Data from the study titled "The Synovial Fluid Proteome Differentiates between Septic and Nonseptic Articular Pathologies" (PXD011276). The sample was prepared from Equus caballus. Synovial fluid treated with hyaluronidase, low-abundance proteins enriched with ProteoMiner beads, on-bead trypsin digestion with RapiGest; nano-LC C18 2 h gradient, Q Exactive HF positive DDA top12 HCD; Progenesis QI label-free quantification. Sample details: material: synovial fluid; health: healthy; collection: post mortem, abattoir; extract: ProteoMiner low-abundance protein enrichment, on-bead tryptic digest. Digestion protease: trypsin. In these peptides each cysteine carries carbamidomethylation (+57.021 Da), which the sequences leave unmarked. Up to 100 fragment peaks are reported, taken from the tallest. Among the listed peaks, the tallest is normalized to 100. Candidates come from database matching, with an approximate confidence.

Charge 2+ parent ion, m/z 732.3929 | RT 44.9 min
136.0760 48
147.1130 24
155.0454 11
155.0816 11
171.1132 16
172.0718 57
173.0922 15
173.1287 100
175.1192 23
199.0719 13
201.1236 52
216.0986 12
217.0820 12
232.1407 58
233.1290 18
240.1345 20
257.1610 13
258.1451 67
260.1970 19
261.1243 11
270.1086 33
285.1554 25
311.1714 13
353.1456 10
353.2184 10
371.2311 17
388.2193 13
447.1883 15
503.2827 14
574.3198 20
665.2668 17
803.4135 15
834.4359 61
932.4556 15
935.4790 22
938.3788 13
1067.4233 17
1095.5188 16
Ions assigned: {"y1 +K": 147.1130, "y2 +L": 260.1970, "y4 +DQ": 503.2827, "y5 +A": 574.3198, "y7 +PY": 834.4359, "y8 +T": 935.4790, "b2 +SL": 201.1236, "b3 +G": 258.1451, "y3-NH3": 371.2311, "b3-H2O": 240.1345, "b4-H2O": 311.1714, "a2": 173.1287, "internal LG": 171.1132, "internal GAS": 216.0986, "internal PY-CO": 233.1290, "internal PY": 261.1243, "internal PYAD": 447.1883, "immonium Y": 136.0760}
Potential peptides:
1) SLGASLTPYADQLK (0.99)
Calculated mass: 1462.7668 Da
Precursor mass error: +3.1 ppm
Explained intensity: 58%
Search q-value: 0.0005
Species: Equus caballus
Precursor neutral mass: 1462.771 Da
Residues the ladder does not order: S1-L2, A4-L6, P8-Y9, D11-Q12